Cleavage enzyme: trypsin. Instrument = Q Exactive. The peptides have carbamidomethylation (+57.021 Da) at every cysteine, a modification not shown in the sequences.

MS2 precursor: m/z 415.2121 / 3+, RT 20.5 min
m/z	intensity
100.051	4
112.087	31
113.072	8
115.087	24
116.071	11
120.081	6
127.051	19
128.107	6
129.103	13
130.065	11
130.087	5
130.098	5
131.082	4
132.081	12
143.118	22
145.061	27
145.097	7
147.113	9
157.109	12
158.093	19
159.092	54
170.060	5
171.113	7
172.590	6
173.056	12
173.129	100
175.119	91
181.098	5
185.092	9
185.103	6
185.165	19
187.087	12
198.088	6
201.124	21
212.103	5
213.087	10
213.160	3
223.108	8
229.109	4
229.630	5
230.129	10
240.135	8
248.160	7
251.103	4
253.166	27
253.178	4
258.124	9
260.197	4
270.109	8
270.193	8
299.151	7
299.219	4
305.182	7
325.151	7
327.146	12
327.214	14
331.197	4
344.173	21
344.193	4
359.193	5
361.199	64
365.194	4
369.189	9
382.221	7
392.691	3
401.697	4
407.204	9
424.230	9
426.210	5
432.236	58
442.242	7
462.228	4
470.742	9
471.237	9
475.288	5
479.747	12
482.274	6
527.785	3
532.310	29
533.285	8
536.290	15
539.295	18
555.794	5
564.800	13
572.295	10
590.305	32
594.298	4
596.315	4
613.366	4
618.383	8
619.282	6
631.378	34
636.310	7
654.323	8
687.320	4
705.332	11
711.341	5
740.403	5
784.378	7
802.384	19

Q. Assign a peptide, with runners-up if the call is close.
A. DGLRPDGTAWR, 0.99

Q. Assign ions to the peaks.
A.
immonium R-NH3	112.087
internal GL-CO	143.118
a2+	145.061
y1-H2O+	157.109
y1-NH3+	158.093
immonium W	159.092
internal GL	171.113
y2-NH3++	172.590
b2+	173.056
y1+	175.119
internal PD-CO	185.092
internal PD	213.087
internal AW-CO	230.129
internal AW	258.124
internal PDG	270.109
internal LR	270.193
internal GLR	327.214
y2-NH3+	344.173
y2+	361.199
internal RPD	369.189
y7-H2O++	392.691
y7++	401.697
b4-H2O+	424.230
internal RPDG	426.210
y3+	432.236
b4+	442.242
y8-H2O++	470.742
y8-NH3++	471.237
y8++	479.747
internal LRPD	482.274
y4+	533.285
y9++	536.290
b5+	539.295
y10-H2O++	555.794
y10++	564.800
y5-H2O+	572.295
y5+	590.305
b6-H2O+	636.310
b6+	654.323
y6-H2O+	687.320
y6+	705.332
b7+	711.341
y7-H2O+	784.378
y7+	802.384

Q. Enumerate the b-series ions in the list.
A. b2, b4, b5, b6 and b7.

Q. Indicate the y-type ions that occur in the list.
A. y1, y2, y3, y4, y5, y6, y7, y8, y9 and y10.

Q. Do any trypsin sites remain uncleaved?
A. It has none.

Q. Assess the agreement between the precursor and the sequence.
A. The expected m/z is 415.2108, making the error +3.2 ppm.